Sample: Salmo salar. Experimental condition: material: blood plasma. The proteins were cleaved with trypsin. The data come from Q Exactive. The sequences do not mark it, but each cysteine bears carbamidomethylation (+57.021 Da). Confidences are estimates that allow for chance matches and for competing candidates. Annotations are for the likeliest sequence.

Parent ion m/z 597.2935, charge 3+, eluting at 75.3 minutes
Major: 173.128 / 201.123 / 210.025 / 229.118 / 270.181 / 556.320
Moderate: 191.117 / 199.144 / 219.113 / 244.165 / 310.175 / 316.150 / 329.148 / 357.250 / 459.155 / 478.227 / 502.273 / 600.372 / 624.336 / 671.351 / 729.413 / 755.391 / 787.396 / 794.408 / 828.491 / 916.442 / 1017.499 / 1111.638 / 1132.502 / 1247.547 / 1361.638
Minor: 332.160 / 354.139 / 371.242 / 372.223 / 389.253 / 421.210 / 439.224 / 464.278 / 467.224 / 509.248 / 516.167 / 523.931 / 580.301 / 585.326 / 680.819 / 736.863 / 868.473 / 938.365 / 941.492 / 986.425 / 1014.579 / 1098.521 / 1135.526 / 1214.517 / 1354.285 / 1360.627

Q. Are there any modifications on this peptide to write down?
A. None to report.

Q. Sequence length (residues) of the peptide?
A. 16 residues.

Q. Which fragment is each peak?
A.
- y10^2+, 556.320
- y2, 244.165
- y7, 828.491
- y10, 1111.638
- y6, 729.413
- y12^2+, 671.351
- y5, 600.372
- y3, 357.250
- y13^2+, 736.863
- y14^3+, 523.931
- y9, 1014.579
- y8^2+, 464.278

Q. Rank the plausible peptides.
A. {"YGPMDDPSVVEKDLPK": 0.99}